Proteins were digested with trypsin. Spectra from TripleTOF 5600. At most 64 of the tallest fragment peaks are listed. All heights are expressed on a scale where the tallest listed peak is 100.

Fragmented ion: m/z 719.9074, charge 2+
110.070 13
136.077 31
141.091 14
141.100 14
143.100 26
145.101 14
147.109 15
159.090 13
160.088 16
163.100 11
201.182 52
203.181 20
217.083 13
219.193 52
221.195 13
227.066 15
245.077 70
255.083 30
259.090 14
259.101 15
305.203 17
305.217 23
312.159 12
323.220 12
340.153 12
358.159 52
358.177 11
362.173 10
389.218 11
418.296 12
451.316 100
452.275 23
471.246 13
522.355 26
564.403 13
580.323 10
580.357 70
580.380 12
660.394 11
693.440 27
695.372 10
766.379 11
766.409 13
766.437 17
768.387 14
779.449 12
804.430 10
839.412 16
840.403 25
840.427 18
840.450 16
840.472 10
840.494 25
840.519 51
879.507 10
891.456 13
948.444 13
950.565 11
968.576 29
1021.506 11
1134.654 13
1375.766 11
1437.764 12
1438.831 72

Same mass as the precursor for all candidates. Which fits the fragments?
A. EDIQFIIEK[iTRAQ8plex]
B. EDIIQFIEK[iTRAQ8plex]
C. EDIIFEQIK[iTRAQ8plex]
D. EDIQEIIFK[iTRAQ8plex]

B
b and y ions matched in the spectrum: 5 for A, 8 for B, 6 for C and 3 for D.

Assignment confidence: 99%
Assigned peaks: 217.083 [a2]; 227.066 [b2-H2O]; 245.077 [b2]; 340.153 [b3-H2O]; 358.159 [b3]; 389.218 [internal-IQF]; 451.316 [y1]; 471.246 [b4]; 580.357 [y2]; 693.440 [y3]; 840.519 [y4]; 950.565 [y5-H2O]; 968.576 [y5]